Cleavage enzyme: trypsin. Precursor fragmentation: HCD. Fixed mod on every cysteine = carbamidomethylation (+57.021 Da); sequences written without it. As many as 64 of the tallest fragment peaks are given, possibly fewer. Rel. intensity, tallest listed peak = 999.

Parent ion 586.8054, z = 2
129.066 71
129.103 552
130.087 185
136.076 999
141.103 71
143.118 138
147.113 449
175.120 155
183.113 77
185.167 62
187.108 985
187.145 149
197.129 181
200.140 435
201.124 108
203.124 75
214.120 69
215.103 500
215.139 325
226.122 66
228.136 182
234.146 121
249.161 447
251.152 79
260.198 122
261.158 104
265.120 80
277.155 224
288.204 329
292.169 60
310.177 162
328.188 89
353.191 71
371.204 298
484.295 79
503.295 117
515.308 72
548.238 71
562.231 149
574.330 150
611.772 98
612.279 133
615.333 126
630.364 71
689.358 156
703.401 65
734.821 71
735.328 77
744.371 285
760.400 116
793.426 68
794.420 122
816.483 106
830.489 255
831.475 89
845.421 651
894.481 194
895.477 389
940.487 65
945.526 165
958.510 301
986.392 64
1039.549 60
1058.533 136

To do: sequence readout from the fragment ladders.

Converting the precursor at m/z 586.8054 (2+) to neutral mass gives 1171.596 Da.

Stepping through the y ions from the C-terminus, beginning from water plus a proton (19.018):
y1 147.113: +128.095 = K
y2 234.146: +87.033 = S
y3 371.204: +137.058 = H
y4 484.295: +113.091 = L/I
y5 615.333: +131.038 = M
y6 744.371: +129.038 = E
y7 845.421: +101.050 = T
y8 958.510: +113.089 = L/I
Gap from the last y ion to MH+: 214.09 = a gap, perhaps D + V

Starting from a proton (1.007), the b series reads from the N-terminus:
b2 215.103: +214.096 = a gap, perhaps D + V
b3 328.188: +113.085 = L/I

These singly charged ions give only part of the sequence: [gap 214.096]LTEMLHSK. Leu and Ile weigh the same, so both are written L.

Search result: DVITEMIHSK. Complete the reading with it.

DV accounts for the 214.096 gap (calc. 214.095).
The peptide's calculated mass is 1171.591 Da.

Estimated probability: 0.99
Fragment annotation: y1-18 = 129.103, y1-17 = 130.087, y1 = 147.113, a2 = 187.108, b2 = 215.103, y2 = 234.146, b3-18 = 310.177, b3 = 328.188, y3-18 = 353.191, y3 = 371.204, y4 = 484.295, y5 = 615.333, y6 = 744.371, y7 = 845.421, y8-18 = 940.487, y8 = 958.510, y9-18 = 1039.549